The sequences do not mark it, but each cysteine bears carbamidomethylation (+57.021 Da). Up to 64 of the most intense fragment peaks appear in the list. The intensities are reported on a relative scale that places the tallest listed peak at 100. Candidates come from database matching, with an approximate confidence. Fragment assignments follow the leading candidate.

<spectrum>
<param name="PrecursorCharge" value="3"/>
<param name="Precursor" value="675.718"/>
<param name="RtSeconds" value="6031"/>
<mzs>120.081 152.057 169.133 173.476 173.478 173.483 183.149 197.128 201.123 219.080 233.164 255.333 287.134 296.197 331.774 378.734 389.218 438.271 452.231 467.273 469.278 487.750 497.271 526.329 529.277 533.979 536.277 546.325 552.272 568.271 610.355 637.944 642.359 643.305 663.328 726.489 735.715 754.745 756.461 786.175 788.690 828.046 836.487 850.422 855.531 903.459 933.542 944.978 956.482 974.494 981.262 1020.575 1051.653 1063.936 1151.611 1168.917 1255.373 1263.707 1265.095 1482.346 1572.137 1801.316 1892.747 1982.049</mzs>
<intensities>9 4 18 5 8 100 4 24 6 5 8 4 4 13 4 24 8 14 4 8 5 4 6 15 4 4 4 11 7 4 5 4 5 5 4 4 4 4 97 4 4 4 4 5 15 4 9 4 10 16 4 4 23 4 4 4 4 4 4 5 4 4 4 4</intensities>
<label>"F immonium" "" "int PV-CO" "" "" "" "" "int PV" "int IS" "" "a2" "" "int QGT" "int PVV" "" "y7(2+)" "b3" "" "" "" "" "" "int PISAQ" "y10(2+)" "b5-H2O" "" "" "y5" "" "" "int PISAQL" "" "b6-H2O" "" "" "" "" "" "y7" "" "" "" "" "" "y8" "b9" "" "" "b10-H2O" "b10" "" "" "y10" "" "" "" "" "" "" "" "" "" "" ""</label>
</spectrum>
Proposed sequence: FIQGTIADGAPVVPISAQLK
Certainty: strong
Not ruled out: none found
Mods: none; Molecular formula: C93H153N23O27; Intensity explained: 52%; Backbone bonds with an ion: 6 of 19; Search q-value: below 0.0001; Protein's organism: Chlamydomonas reinhardtii; Measured neutral mass: 2024.132 Da

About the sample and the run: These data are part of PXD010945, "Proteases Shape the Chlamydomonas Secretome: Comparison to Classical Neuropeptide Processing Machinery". Sample origin: Chlamydomonas reinhardtii. Sample details: material: soluble secretome of mating gametes; extract: SDS-PAGE gel slice, tryptic digest. The protein sample was treated with trypsin for digestion. Instrument and fragmentation method: Orbitrap Fusion, HCD.